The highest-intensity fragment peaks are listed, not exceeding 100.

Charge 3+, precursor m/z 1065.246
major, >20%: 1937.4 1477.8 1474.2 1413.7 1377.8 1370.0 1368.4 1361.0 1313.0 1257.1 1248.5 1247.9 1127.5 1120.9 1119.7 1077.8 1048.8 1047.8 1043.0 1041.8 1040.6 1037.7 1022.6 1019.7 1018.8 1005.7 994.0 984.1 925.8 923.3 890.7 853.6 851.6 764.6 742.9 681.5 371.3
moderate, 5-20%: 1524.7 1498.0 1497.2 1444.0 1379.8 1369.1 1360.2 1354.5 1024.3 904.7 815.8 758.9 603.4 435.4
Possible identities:
  KIAEQELLDASER[+0.9840]VQLLHTQNTSLINTK, probability 50%
  KIAEQELLDASERVQ[+0.9840]LLHTQNTSLINTK, probability 20%
  KIAEQELLDASERVQLLHTQNTSLINTK as its M+1 isotope, probability 10%
Observed mass: 3192.716 Da
Peak identities (first sequence): {"681.5": "b6-H2O", "742.9": "b13^2", "890.7": "y8", "925.8": "b8", "1018.8": "y9", "1040.6": "b9", "1041.8": "b9 iso1", "1077.8": "y19^2", "1119.7": "y10", "1120.9": "y10 iso1", "1248.5": "y22^2", "1257.1": "y11", "1313.0": "y23^2", "1360.2": "b24^2", "1370.0": "y12", "1474.2": "b26^2", "1524.7": "b27^2 or y27-H2O^2"}

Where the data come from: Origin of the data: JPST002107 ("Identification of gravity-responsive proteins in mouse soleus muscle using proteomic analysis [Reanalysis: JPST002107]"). Material from Mus musculus was analysed. Digestion protease: trypsin. The measurements used LTQ Orbitrap Elite as the mass spectrometer and CID for fragmentation. Fragments were measured at unit resolution, so match them within 0.5 m/z.